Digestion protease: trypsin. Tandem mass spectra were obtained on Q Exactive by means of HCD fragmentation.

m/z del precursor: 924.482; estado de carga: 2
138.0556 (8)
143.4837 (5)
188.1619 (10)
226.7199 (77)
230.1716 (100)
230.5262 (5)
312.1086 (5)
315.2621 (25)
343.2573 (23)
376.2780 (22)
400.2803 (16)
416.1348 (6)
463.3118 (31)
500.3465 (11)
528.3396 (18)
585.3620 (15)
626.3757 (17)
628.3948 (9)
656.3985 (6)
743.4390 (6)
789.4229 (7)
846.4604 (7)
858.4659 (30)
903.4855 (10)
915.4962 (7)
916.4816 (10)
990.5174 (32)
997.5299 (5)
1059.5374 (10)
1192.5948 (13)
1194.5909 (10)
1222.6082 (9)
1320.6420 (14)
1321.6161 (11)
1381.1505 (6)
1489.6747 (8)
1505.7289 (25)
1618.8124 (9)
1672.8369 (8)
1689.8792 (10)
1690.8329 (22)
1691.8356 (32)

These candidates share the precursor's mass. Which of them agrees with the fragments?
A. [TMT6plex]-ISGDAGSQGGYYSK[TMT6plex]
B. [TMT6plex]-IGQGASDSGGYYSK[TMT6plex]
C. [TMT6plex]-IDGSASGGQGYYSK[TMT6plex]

B.

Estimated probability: 0.90
Fragment annotation: 376.2780 is y1+, 463.3118 is y2+, 626.3757 is y3+, 846.4604 is y5+, 903.4855 is y6+, 990.5174 is y7+, 1192.5948 is y9+, 1320.6420 is y11+, 1505.7289 is y13+, 343.2573 is b1+, 400.2803 is b2+, 528.3396 is b3+, 585.3620 is b4+, 656.3985 is b5+, 743.4390 is b6+, 858.4659 is b7+, 1059.5374 is b10+, 1222.6082 is b11+, 315.2621 is a1+, 500.3465 is a3+, 628.3948 is a5+, 1194.5909 is a11+, 230.1716 is intact tag